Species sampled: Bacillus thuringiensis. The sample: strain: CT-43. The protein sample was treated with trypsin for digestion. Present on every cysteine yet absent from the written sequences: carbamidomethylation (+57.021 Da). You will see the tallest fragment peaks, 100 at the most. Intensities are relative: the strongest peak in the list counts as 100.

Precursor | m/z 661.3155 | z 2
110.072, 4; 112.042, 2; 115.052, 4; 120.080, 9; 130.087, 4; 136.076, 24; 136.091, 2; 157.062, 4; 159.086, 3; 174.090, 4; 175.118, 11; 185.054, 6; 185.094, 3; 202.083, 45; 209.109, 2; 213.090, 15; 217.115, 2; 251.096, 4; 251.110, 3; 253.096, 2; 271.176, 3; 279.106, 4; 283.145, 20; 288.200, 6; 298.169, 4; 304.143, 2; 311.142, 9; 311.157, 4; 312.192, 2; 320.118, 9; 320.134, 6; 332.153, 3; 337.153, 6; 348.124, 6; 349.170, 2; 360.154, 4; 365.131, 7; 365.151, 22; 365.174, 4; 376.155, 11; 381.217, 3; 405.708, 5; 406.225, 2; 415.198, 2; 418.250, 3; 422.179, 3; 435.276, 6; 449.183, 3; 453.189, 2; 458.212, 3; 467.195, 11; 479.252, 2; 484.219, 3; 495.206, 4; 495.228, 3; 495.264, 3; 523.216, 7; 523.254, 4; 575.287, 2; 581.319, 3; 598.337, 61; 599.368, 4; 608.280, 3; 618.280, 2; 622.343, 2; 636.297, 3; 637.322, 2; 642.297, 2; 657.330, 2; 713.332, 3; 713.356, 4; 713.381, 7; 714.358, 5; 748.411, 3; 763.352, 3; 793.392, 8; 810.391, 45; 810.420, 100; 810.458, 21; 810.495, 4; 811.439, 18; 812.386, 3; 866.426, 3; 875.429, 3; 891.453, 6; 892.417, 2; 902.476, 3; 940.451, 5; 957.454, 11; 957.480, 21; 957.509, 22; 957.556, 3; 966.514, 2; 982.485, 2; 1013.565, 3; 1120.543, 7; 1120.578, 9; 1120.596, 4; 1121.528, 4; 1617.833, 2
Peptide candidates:
1. SNYFPDYFIR - high, 99%
Mods: none; Calculated monoisotopic mass: 1320.6139 Da; Mass error: +1.9 ppm; Intensity explained: 52%; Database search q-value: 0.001; Neutral mass: 1320.616 Da
Peak labels: y1+ at 175.12, y2+ at 288.20, y3+ at 435.28, y4+ at 598.34, y5+ at 713.36, y6+ at 810.42, y6++ at 405.71, y7+ at 957.48, y7++ at 479.25, y8+ at 1120.54, b2+ at 202.08, b3+ at 365.15, y2-NH3+ at 271.18, y3-NH3+ at 418.25, y4-NH3+ at 581.32, y6-NH3+ at 793.39, y7-NH3+ at 940.45, b2-NH3+ at 185.05, b3-NH3+ at 348.12, a2+ at 174.09, a3+ at 337.15, int. YF-CO at 283.15, int. YF at 311.14, int. FPD at 360.15, int. YFPD at 523.22, imm F at 120.08, imm Y at 136.08